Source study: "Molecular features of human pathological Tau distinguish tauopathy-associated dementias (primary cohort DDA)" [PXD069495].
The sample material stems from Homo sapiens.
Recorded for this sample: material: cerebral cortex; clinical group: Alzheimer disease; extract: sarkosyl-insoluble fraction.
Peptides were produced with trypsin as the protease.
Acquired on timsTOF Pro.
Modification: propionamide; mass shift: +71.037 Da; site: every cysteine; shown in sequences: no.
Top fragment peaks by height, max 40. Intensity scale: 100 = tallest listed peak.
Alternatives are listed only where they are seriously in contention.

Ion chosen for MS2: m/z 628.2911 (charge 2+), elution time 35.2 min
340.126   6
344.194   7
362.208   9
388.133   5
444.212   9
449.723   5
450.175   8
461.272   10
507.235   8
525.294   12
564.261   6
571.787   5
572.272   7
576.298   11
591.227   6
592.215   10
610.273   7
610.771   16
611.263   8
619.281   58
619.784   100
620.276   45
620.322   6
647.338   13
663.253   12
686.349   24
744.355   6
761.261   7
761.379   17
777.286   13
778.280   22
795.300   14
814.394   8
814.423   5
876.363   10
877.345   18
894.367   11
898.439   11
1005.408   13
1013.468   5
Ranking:
1) QNDHNADVQSK | 99%
PTMs: none; Theoretical neutral mass: 1254.5589 Da; Mass error: +7.0 ppm; Bonds covered: 8 of 10; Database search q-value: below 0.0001; Specificity: one end was not made by the enzyme
What each peak is: 619.784 -> precursor-NH3++ | 619.281 -> precursor-H2O++ | 778.280 -> b7-NH3 | 877.345 -> b8-NH3 | 761.379 -> y7 | 795.300 -> b7 | 777.286 -> b7-H2O | 1005.408 -> b9-NH3 | 647.338 -> y6 | 663.253 -> b6-NH3 | 576.298 -> y5 | 898.439 -> y8 | 894.367 -> b8 | 592.215 -> b5-NH3 | 876.363 -> b8-H2O | 461.272 -> y4 | 362.208 -> y3 | 507.235 -> y9++ | 344.194 -> y3-H2O | 744.355 -> y7-NH3 | 340.126 -> b3-H2O | 564.261 -> y10++ | 591.227 -> b5-H2O | 449.723 -> y8++ | 1013.468 -> y9